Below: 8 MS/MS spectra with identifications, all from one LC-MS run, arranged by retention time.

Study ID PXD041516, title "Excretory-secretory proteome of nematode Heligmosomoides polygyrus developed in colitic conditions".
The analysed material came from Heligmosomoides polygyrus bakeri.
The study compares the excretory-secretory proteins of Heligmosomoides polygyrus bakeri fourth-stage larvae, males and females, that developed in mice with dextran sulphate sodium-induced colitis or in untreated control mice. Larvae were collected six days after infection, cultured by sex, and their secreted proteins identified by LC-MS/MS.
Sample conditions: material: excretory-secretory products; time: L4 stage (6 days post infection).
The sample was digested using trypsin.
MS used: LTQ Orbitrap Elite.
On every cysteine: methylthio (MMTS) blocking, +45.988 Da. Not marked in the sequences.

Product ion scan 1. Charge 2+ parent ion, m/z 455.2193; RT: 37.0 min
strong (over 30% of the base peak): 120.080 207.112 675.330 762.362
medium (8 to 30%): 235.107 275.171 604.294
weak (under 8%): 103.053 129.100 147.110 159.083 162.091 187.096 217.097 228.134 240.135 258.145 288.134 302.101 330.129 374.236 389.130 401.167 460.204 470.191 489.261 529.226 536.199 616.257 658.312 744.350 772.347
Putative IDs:
  FSADDVQK | 0.99
PTMs: none | Precursor error: +0.1 ppm | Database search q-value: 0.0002 | Peptide ends: one end was not made by the enzyme
Interpreted peaks:
120.080: imm(F)
147.110: y1
207.112: a2
217.097: b2-H2O
228.134: internal VQ
235.107: b2
258.145: y2-NH3
275.171: y2
288.134: b3-H2O
330.129: internal DDV
374.236: y3
389.130: internal SADD
401.167: internal ADDV
489.261: y4
536.199: b5
604.294: y5
658.312: y6-NH3
675.330: y6
744.350: y7-H2O
762.362: y7

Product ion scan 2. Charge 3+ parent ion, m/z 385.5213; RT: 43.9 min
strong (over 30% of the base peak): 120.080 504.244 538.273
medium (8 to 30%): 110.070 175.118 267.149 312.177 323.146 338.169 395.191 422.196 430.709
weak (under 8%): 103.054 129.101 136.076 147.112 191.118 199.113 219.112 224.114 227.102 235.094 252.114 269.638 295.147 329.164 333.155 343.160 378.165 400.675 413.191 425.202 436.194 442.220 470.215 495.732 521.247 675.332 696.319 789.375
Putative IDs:
  FFANHPEHR | 0.99
PTMs: none | Precursor error: +0.3 ppm | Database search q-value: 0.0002 | Peptide ends: one end was not made by the enzyme
Interpreted peaks:
110.070: imm(H)
120.080: imm(F)
175.118: y1
191.118: internal FA-CO
219.112: internal FA
227.102: internal PE
267.149: a2
269.638: y4(2+)
295.147: b2
312.177: y2
323.146: internal ANH
329.164: y5-H2O(2+)
333.155: internal FAN
338.169: y5(2+)
395.191: y6(2+)
413.191: b7-H2O(2+)
422.196: b7(2+)
430.709: y7(2+)
470.215: internal FANH
495.732: y8-NH3(2+)
504.244: y8(2+)
521.247: y4-NH3
538.273: y4
675.332: y5
696.319: b6-H2O
789.375: y6

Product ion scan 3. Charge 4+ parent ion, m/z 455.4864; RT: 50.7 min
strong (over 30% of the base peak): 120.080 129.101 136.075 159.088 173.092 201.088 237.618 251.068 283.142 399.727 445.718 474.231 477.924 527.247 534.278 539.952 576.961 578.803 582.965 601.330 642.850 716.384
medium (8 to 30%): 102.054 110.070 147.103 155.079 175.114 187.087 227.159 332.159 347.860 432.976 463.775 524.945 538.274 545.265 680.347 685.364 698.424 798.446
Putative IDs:
  AEWFKDDKPVKPSDR isolated at M+1 | 0.99
PTMs: none | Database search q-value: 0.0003
Interpreted peaks:
102.054: imm(E)
120.080: imm(F)
173.092: a2
201.088: b2
237.618: y4(2+)
347.860: y9(3+)
399.727: y7(2+)
463.775: y8(2+)
474.231: y4
477.924: y12(3+)
539.952: y13(3+)
578.803: y10(2+)
582.965: y14(3+)
642.850: y11(2+)
716.384: y12(2+)
798.446: y7

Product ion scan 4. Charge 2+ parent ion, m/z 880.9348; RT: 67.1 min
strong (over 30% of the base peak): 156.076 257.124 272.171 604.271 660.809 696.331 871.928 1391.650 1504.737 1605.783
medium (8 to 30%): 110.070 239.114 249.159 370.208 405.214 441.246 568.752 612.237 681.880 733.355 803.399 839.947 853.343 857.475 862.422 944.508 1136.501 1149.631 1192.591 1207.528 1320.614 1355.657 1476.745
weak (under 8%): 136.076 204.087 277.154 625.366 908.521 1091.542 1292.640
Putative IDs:
  YLQYTM[Oxidation]SPDQTVVAK isolated at M+1 | 0.90
PTMs: oxidation on M6 | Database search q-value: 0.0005
Interpreted peaks:
136.076: imm(Y)
249.159: a2
277.154: b2
405.214: b3
733.355: y13-H2O(2+)
857.475: y8
871.928: precursor-NH3(2+)
944.508: y9
1091.542: y10
1192.591: y11
1355.657: y12

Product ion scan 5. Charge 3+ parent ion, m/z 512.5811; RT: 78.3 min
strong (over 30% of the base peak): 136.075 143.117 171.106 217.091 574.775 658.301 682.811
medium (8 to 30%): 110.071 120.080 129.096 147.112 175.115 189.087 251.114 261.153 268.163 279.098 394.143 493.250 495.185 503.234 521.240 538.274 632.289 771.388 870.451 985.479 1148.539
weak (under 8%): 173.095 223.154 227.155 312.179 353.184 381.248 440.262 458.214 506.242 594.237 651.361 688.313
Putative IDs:
  AVTDYDVLHMENK isolated at M+1 | 0.99
PTMs: none | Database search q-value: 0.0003
Interpreted peaks:
110.071: imm(H)
136.075: imm(Y)
143.117: a2
147.112: y1
261.153: y2
279.098: internal DY
493.250: y8(2+)
503.234: y4-H2O
506.242: precursor-H2O(3+)
521.240: y4
574.775: y9(2+)
632.289: y10(2+)
658.301: y5
682.811: y11(2+)
771.388: y6
870.451: y7
985.479: y8
1148.539: y9

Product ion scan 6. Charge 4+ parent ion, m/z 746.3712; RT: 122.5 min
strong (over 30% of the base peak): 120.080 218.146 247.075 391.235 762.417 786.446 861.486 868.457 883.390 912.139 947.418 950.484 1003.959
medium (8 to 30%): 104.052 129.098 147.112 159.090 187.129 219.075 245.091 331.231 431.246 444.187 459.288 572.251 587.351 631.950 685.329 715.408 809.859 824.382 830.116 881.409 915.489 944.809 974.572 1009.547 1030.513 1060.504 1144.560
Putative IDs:
  MDMDTVGHYSRPEVFQLIVNEKPFK isolated at M+2 | 0.99
PTMs: none | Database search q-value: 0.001
Interpreted peaks:
104.052: imm(M)
120.080: imm(F)
147.112: y1
247.075: b2
391.235: y3
431.246: y7(2+)
631.950: b16(3+)
762.417: y6
809.859: b14(2+)
830.116: y21(3+)
861.486: y7
868.457: y22(3+)
883.390: b15(2+)
912.139: y23(3+)
947.418: b16(2+)
950.484: y24(3+)
974.572: y8
1003.959: b17(2+)
1060.504: b18(2+)

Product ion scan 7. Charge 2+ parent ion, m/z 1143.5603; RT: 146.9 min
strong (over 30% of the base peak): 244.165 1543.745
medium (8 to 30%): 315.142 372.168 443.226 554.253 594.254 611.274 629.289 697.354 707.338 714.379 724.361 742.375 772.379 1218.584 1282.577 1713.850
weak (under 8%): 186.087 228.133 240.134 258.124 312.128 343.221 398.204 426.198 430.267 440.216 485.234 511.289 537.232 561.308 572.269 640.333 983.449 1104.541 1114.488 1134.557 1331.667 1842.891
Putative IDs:
  GSINAEGLPDINWDELMSVPK isolated at M+1 | 0.99
PTMs: none | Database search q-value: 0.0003
Interpreted peaks:
186.087: internal NA
228.133: internal IN
240.134: b3-H2O
244.165: y2
426.198: b5-NH3
430.267: y4
440.216: internal PDIN
443.226: b5
554.253: b6-H2O
561.308: y5
572.269: b6
611.274: b7-H2O
629.289: b7
714.379: a8
724.361: b8-H2O
742.375: b8
772.379: y13(2+)
1104.541: y9
1134.557: precursor-NH3(2+)
1218.584: y10
1331.667: y11
1543.745: y13
1713.850: y15
1842.891: y16

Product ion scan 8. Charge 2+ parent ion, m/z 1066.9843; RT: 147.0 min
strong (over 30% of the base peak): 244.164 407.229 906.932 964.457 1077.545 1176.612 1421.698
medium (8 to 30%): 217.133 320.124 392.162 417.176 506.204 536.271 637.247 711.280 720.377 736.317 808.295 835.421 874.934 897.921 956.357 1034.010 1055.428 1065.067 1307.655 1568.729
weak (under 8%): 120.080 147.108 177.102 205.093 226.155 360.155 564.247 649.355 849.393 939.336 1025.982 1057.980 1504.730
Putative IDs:
  GFDPFM[Oxidation]NMVIEDAIEYPK isolated at M+1 | 0.90
PTMs: oxidation on M6 | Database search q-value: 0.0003
Interpreted peaks:
120.080: imm(F)
177.102: a2
226.155: y2-H2O
244.164: y2
320.124: b3
360.155: internal FDP
392.162: internal PFM[Oxidation]
407.229: y3
417.176: b4
506.204: internal PFM[Oxidation]N
536.271: y4
564.247: b5
637.247: internal PFM[Oxidation]NM
649.355: y5
711.280: b6
736.317: internal PFM[Oxidation]NMV
808.295: b7-NH3
835.421: y7
849.393: y14-H2O(2+)
874.934: y15-CH4SO(2+)
897.921: y15-H2O(2+)
906.932: y15(2+)
939.336: b8-NH3
956.357: b8
964.457: y8
1055.428: b9
1057.980: precursor-NH3(2+)
1077.545: y9
1176.612: y10
1307.655: y11
1421.698: y12
1504.730: y13-CH4SO
1568.729: y13